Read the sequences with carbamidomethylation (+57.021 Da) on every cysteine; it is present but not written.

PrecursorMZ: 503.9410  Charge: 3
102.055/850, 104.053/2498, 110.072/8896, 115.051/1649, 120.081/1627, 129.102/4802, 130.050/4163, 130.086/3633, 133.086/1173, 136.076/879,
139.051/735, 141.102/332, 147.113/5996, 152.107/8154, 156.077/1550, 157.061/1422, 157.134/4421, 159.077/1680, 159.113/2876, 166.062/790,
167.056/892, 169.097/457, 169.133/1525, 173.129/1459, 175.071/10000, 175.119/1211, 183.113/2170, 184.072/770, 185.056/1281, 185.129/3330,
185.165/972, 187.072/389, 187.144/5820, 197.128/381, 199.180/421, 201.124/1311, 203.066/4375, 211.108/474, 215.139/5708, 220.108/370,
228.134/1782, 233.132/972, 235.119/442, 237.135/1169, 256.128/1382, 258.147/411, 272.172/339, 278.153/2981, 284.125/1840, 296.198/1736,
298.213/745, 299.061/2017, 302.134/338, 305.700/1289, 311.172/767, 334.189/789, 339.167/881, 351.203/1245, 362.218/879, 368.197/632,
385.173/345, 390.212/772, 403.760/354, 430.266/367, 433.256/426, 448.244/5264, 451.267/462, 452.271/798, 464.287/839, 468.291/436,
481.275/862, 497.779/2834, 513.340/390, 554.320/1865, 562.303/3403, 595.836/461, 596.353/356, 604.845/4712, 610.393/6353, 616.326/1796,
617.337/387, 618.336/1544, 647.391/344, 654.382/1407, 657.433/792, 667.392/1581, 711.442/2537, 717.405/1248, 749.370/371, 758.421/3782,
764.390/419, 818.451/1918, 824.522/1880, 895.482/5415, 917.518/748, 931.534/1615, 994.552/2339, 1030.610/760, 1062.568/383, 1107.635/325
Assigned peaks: {"Imm-M": 104.053, "Imm-H": 110.072, "y1-H2O": 129.102, "y1-NH3": 130.086, "y1": 147.113, "a2": 175.071, "b2-H2O": 185.056, "b2": 203.066, "y2": 278.153, "b3-H2O": 284.125, "b3": 302.134, "b4-H2O": 385.173, "int VHK(+68.03)": 433.256, "y7(2+)": 448.244, "int TLVH": 451.267, "int K(+68.03)GNI": 481.275, "y8(2+)": 497.779, "y9(2+)": 554.320, "y5": 562.303, "y10-H2O(2+)": 595.836, "y10(2+)": 604.845, "y11(2+)": 654.382, "y6": 758.421, "y7": 895.482, "y8": 994.552, "y9": 1107.635}
Proposed sequence: DSVTLVHK(+68.03)GNIMK (very strong)
Mods: crotonylation on K8
Error: -0.6 ppm
Intensity explained: 43%
Protein: Isocitrate dehydrogenase [NADP] (icd, P08200)
Neutral mass: 1508.801 Da

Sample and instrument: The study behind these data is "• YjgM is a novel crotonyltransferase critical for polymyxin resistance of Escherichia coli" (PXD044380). The sample comes from Escherichia coli. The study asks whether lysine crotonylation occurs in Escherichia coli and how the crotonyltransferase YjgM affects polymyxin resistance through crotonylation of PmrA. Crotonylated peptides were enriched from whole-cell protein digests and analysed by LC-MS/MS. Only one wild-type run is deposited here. Sample conditions: material: whole-cell protein; genotype: wild type; extract: crotonyl-lysine peptide enrichment. Proteolytic enzyme: trypsin. Acquisition: HCD on Q Exactive.